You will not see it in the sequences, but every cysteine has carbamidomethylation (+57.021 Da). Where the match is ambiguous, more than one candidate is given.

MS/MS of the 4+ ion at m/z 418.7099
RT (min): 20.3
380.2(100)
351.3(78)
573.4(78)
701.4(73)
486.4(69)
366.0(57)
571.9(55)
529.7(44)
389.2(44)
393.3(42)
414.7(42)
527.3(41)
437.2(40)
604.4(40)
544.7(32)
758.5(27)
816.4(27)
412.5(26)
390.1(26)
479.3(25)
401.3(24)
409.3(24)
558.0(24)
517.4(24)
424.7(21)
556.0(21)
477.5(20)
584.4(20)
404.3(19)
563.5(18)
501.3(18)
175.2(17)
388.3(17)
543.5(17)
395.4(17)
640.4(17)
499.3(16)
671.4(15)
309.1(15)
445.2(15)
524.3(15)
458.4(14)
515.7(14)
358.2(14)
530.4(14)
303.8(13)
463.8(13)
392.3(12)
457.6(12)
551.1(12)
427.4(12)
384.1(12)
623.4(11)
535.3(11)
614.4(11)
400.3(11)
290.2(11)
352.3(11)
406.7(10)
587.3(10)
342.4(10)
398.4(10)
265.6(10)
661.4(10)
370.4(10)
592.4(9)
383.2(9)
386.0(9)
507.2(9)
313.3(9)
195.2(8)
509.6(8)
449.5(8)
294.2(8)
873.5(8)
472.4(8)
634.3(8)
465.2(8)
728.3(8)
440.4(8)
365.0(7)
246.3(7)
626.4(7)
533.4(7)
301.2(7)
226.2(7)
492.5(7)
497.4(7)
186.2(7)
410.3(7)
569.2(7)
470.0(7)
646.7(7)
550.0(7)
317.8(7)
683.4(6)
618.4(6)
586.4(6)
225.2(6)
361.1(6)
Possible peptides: unknown
Observed mass: 1670.810 Da

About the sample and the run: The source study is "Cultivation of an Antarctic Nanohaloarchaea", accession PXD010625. The sample: run type: fraction series; organism: Candidatus Nanohaloarchaeum antarcticus with Halorubrum lacusprofundi (enrichment co-culture); material: cells (whole cell protein extract); extract: SDS-PAGE gel slice, in-gel trypsin digest; fraction: gel slice below 52 kDa. The protease here was trypsin. Instrument = Orbitrap Fusion Lumos. Fragments were measured at unit resolution, so match them within 0.5 m/z.